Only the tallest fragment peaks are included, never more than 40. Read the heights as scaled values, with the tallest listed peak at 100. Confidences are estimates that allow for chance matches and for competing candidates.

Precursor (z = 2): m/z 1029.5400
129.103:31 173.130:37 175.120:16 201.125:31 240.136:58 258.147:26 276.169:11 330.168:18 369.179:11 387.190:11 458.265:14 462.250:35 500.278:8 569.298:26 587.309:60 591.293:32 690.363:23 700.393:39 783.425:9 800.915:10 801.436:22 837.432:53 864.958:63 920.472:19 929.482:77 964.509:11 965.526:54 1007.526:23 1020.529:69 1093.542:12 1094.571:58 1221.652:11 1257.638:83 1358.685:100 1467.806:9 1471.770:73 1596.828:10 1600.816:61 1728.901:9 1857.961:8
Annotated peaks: {"175.120": "y(1) +R", "276.169": "y(2) +T", "462.250": "y(3) +W", "591.293": "y(4) +E", "690.363": "y(5) +V", "837.432": "y(6) +F", "965.526": "y(7) +K", "1094.571": "y(8) +E", "1257.638": "y(9) +Y", "1358.685": "y(10) +T", "1471.770": "y(11) +L", "1600.816": "y(12) +E", "800.915": "y(12)²⁺", "1728.901": "y(13) +K", "864.958": "y(13)²⁺", "1857.961": "y(14) +E", "929.482": "y(14)²⁺", "201.125": "b(2) +TV", "330.168": "b(3) +E", "458.265": "b(4) +K", "587.309": "b(5) +E", "700.393": "b(6) +L", "801.436": "b(7) +T", "964.509": "b(8) +Y", "1093.542": "b(9) +E", "1221.652": "b(10) +K", "1596.828": "b(13) +FVE", "920.472": "y(14)-H2O²⁺", "569.298": "b(5)-H2O", "783.425": "b(7)-H2O", "173.130": "a(2)", "1020.529": "precursor-H2O²⁺", "240.136": "internal-EK-H2O", "258.147": "internal-EK", "369.179": "internal-EKE-H2O", "387.190": "internal-EKE", "500.278": "internal-EKEL"}
Assignment: TVEKELTYEKFVEWTR
Confidence: secure, 99%
Mods: none | Calculated monoisotopic mass: 2057.0470 Da | Precursor error: +9.0 ppm | Bond coverage: 14 of 15 | Protein: Serpin B6 (SERPINB6, P35237) | Residues: 243-258

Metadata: The sample was taken from Homo sapiens. Protein cleavage by trypsin. The fragments were produced by HCD.